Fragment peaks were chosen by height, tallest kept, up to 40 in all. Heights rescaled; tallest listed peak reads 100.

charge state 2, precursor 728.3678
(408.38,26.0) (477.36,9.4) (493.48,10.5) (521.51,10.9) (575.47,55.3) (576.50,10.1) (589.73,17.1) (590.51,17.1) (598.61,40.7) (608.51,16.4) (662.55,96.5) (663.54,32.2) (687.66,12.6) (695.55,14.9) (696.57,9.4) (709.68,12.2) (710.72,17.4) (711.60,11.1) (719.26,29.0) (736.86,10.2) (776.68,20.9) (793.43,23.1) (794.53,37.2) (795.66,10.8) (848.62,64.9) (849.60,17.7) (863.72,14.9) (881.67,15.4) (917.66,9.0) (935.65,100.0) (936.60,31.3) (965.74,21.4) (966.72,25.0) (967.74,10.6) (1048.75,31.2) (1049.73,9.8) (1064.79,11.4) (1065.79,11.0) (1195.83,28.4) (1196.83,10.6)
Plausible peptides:
  IFFISWSPDTSR [almost certain, 99%]
Mods: none; Molecular formula: C69H98N16O19; Intensity explained: 75%
Labelled peaks:
(408.38,26.0)[b3] (477.36,9.4)[?] (493.48,10.5)[a4] (521.51,10.9)[b4] (575.47,55.3)[y5] (576.50,10.1)[y5 isotope] (589.73,17.1)[?] (590.51,17.1)[b5-H2O] (598.61,40.7)[y10²⁺] (608.51,16.4)[b5] (662.55,96.5)[y6] (663.54,32.2)[y6 isotope] (687.66,12.6)[?] (695.55,14.9)[?] (696.57,9.4)[?] (709.68,12.2)[?] (710.72,17.4)[?] (711.60,11.1)[?] (719.26,29.0)[?] (736.86,10.2)[?] (776.68,20.9)[b6-H2O] (793.43,23.1)[?] (794.53,37.2)[b6] (795.66,10.8)[b6 isotope] (848.62,64.9)[y7] (849.60,17.7)[y7 isotope] (863.72,14.9)[b7-H2O] (881.67,15.4)[b7] (917.66,9.0)[y8-H2O] (935.65,100.0)[y8] (936.60,31.3)[y8 isotope] (965.74,21.4)[?] (966.72,25.0)[?] (967.74,10.6)[?] (1048.75,31.2)[y9] (1049.73,9.8)[y9 isotope] (1064.79,11.4)[?] (1065.79,11.0)[?] (1195.83,28.4)[y10] (1196.83,10.6)[y10 isotope]

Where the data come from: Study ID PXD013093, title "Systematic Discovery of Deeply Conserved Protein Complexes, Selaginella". Origin (species): Selaginella moellendorffii. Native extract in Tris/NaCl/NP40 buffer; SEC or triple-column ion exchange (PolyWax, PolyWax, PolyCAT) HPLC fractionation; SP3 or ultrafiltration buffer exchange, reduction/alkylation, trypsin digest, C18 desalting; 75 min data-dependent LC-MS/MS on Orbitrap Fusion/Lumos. Sample conditions: run type: fraction series; material: green tissue; extract: native protein extract, size exclusion chromatography; fraction: SEC fraction 26. Protease used: trypsin. The experiment used Orbitrap Fusion Lumos as its mass spectrometer. Fragment masses are of low resolution, good to about 0.5 m/z.